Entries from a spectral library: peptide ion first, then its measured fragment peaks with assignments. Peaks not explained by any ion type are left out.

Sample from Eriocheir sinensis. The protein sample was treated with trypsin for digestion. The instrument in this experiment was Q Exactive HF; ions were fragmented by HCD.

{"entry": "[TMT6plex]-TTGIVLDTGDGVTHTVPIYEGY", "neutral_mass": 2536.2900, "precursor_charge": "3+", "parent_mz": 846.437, "peaks": [
  {"mz": 102.055, "intensity": 8, "ann": "imm. E"},
  {"mz": 110.072, "intensity": 35, "ann": "imm. H"},
  {"mz": 136.076, "intensity": 100, "ann": "imm. Y"},
  {"mz": 182.081, "intensity": 50, "ann": "y1+"},
  {"mz": 183.149, "intensity": 23, "ann": "internal PI-CO"},
  {"mz": 211.144, "intensity": 24, "ann": "internal PI"},
  {"mz": 221.103, "intensity": 7, "ann": "internal TH-H2O"},
  {"mz": 230.170, "intensity": 10, "ann": "whole tag"},
  {"mz": 239.102, "intensity": 28, "ann": "y2+"},
  {"mz": 239.114, "intensity": 11, "ann": "internal TH"},
  {"mz": 265.118, "intensity": 23, "ann": "internal YE-CO"},
  {"mz": 293.113, "intensity": 34, "ann": "internal YE"},
  {"mz": 350.134, "intensity": 21, "ann": "y3-H2O+"},
  {"mz": 374.207, "intensity": 13, "ann": "internal PIY"},
  {"mz": 489.287, "intensity": 8, "ann": "b3+"},
  {"mz": 503.249, "intensity": 10, "ann": "internal PIYE"},
  {"mz": 531.208, "intensity": 8, "ann": "y4+"},
  {"mz": 602.371, "intensity": 26, "ann": "b4+"},
  {"mz": 701.439, "intensity": 31, "ann": "b5+"},
  {"mz": 741.345, "intensity": 14, "ann": "y6+"},
  {"mz": 789.918, "intensity": 9, "ann": "b14-H2O++"},
  {"mz": 798.924, "intensity": 15, "ann": "b14++"},
  {"mz": 814.523, "intensity": 11, "ann": "b6+"},
  {"mz": 849.448, "intensity": 28, "ann": "b15++"},
  {"mz": 889.977, "intensity": 38, "ann": "b16-H2O++"},
  {"mz": 898.982, "intensity": 23, "ann": "b16++"},
  {"mz": 929.549, "intensity": 21, "ann": "b7+"},
  {"mz": 947.506, "intensity": 7, "ann": "b17++"},
  {"mz": 1004.052, "intensity": 10, "ann": "b18++"},
  {"mz": 1202.646, "intensity": 12, "ann": "b10+"},
  {"mz": 1358.735, "intensity": 11, "ann": "b12+"},
  {"mz": 1441.772, "intensity": 7, "ann": "b13-H2O+"},
  {"mz": 1459.785, "intensity": 11, "ann": "b13+"}
]}
Estimated probability: 0.99

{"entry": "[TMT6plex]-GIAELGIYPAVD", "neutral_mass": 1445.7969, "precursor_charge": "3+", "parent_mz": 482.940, "peaks": [
  {"mz": 102.055, "intensity": 10, "ann": "imm. E"},
  {"mz": 116.034, "intensity": 11, "ann": "y1-H2O+"},
  {"mz": 134.045, "intensity": 47, "ann": "y1+"},
  {"mz": 136.076, "intensity": 100, "ann": "imm. Y"},
  {"mz": 141.102, "intensity": 24, "ann": "internal PA-CO"},
  {"mz": 169.097, "intensity": 36, "ann": "internal PA"},
  {"mz": 230.170, "intensity": 26, "ann": "whole tag"},
  {"mz": 233.113, "intensity": 16, "ann": "y2+"},
  {"mz": 233.128, "intensity": 7, "ann": "internal YP-CO"},
  {"mz": 261.123, "intensity": 15, "ann": "internal YP"},
  {"mz": 268.165, "intensity": 13, "ann": "internal PAV"},
  {"mz": 332.160, "intensity": 11, "ann": "internal YPA"},
  {"mz": 400.275, "intensity": 15, "ann": "b2+"},
  {"mz": 401.203, "intensity": 11, "ann": "y4+"},
  {"mz": 471.312, "intensity": 23, "ann": "b3+"},
  {"mz": 572.359, "intensity": 8, "ann": "a4+"},
  {"mz": 600.355, "intensity": 64, "ann": "b4+"},
  {"mz": 713.438, "intensity": 10, "ann": "b5+"},
  {"mz": 770.461, "intensity": 68, "ann": "b6+"},
  {"mz": 855.547, "intensity": 8, "ann": "a7+"},
  {"mz": 883.544, "intensity": 46, "ann": "b7+"},
  {"mz": 1046.608, "intensity": 16, "ann": "b8+"}
]}
Estimated probability: 0.99

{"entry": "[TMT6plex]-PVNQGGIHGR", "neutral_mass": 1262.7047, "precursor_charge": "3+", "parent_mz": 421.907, "peaks": [
  {"mz": 101.071, "intensity": 53, "ann": "imm. Q"},
  {"mz": 110.072, "intensity": 87, "ann": "imm. H"},
  {"mz": 175.119, "intensity": 34, "ann": "y1+"},
  {"mz": 185.103, "intensity": 69, "ann": "y3++"},
  {"mz": 230.170, "intensity": 96, "ann": "whole tag"},
  {"mz": 232.140, "intensity": 54, "ann": "y2+"},
  {"mz": 327.223, "intensity": 13, "ann": "b1+"},
  {"mz": 352.173, "intensity": 15, "ann": "y3-NH3+"},
  {"mz": 354.183, "intensity": 11, "ann": "y7-NH3++"},
  {"mz": 369.199, "intensity": 92, "ann": "y3+"},
  {"mz": 398.296, "intensity": 27, "ann": "a2+"},
  {"mz": 416.233, "intensity": 23, "ann": "precursor-NH3+++"},
  {"mz": 426.291, "intensity": 100, "ann": "b2+"},
  {"mz": 482.285, "intensity": 19, "ann": "y4+"},
  {"mz": 512.341, "intensity": 16, "ann": "a3+"},
  {"mz": 539.303, "intensity": 41, "ann": "y5+"},
  {"mz": 540.336, "intensity": 58, "ann": "b3+"},
  {"mz": 596.326, "intensity": 73, "ann": "y6+"},
  {"mz": 707.359, "intensity": 24, "ann": "y7-NH3+"},
  {"mz": 765.406, "intensity": 14, "ann": "b6-NH3+"},
  {"mz": 782.435, "intensity": 27, "ann": "b6+"}
]}
Estimated probability: 0.99